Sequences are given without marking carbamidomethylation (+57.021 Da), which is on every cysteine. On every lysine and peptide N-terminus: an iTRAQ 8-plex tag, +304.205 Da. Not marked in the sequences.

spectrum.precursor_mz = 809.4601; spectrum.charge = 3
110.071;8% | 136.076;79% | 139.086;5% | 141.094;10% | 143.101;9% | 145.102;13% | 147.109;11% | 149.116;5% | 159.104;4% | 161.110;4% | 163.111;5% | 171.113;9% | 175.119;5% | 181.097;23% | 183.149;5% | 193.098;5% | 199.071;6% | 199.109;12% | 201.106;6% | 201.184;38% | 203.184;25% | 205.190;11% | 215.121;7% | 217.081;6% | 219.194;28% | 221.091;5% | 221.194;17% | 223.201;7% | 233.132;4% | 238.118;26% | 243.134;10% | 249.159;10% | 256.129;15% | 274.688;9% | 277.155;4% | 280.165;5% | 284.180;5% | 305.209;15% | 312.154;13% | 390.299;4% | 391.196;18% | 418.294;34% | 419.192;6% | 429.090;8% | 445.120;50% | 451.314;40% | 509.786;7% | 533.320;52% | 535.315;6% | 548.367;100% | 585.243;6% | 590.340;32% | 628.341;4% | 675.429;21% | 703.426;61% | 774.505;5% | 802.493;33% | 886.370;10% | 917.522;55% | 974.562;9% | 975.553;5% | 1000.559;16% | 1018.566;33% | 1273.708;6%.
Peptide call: LDGLVDTPTGYIESLPK 99%
PTMs: only the fixed ones
Chemical formula: C96[13C]14H180N24[15N]2O34
Calculated mass: 2425.3566 Da
Error: +0.8 ppm
Intensity explained: 66%
Stretches of unproven order: P8-L15
Ion assignments:
548.367: y2
136.076: imm(Y)
703.426: b4
917.522: b6
533.320: b2
451.314: y1
418.294: b1
802.493: b5
1018.566: b7
590.340: b3
238.118: internal-PTG-H2O
181.097: internal-TP-H2O
675.429: a4
1000.559: b7-H2O
256.129: internal-PTG
305.209: tag ion
199.109: internal-TP
249.159: internal-YI-CO
243.134: internal-IE
274.688: y2^2+
171.113: internal-GL
419.192: internal-PTGY
199.071: internal-DT-H2O
217.081: internal-DT
774.505: a5
193.098: internal-GY-CO
221.091: internal-GY
390.299: a1
277.155: internal-YI

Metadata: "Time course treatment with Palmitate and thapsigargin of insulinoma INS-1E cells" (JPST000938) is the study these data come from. Organism: Rattus rattus. Rat INS-1E insulinoma cells were treated with palmitate or thapsigargin over a time course (0, 4, 16, 24 h) in biological duplicate, each set labelled with iTRAQ 8-plex. The study maps the beta-cell proteome response to lipotoxicity and ER stress. Conditions of this sample: material: INS-1E insulinoma cells; strain: INS-1E. The peptides come from proteins digested with trypsin. MS/MS on LTQ Orbitrap Velos, fragmentation by HCD.